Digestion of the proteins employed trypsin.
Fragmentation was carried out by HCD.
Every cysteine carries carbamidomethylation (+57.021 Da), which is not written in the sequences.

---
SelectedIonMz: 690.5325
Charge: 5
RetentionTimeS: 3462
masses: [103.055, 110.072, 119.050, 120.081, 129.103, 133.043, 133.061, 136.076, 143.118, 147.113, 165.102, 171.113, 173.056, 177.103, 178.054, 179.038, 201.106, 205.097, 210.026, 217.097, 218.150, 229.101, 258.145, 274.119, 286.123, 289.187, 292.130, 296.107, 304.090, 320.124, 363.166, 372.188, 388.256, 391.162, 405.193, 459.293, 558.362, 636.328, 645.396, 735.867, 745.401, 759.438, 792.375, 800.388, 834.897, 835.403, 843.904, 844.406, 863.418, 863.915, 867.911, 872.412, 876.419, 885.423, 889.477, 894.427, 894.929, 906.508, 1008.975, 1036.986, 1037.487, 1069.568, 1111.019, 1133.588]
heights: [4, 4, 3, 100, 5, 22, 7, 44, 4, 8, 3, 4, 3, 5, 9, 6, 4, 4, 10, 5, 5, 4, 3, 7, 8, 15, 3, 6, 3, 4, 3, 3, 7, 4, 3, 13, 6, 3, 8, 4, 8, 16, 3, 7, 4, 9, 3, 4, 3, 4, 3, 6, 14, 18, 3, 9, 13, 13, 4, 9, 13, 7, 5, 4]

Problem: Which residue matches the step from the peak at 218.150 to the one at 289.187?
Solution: The residue mass of alanine (A) is 71.037, which matches the gap of 71.037.

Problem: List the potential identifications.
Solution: N[Deamidated]GFAVVRPPGHHAEESTPMGFCYFNSVAVAAK
Confidence in the match: high, 98%

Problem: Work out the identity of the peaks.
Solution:
120.081,F immonium
136.076,Y immonium
133.043,C(cam) immonium
885.423,b17-H2O^2
759.438,y8
289.187,y3
459.293,y5
894.929,b17^2 13C
1037.487,b20^2 13C
906.508,y9
894.427,b17^2
1036.986,b20^2
645.396,y7
286.123,int PMG
745.401,b7
147.113,y1
1069.568,y10
388.256,y4
800.388,b15^2
558.362,y6
129.103,y1-H2O
177.103,int GF-CO
218.150,y2
391.162,b4
171.113,int AV
834.897,b16-H2O^2
320.124,b3
110.072,H immonium
735.867,b14^2
1133.588,b11
844.406,b16^2 13C
205.097,int GF
143.118,int AV-CO
229.101,int PM
201.106,int PM-CO
843.904,b16^2
889.477,y9-NH3
173.056,b2
292.130,a3
258.145,int SVA
372.188,int NSVA
363.166,a4

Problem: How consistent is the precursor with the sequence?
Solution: m/z calculated: 690.5298. Resulting error: +3.8 ppm.

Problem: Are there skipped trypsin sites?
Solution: No missed cleavages.

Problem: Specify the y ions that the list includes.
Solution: y1, y2, y3, y4, y5, y6, y7, y8, y9 and y10.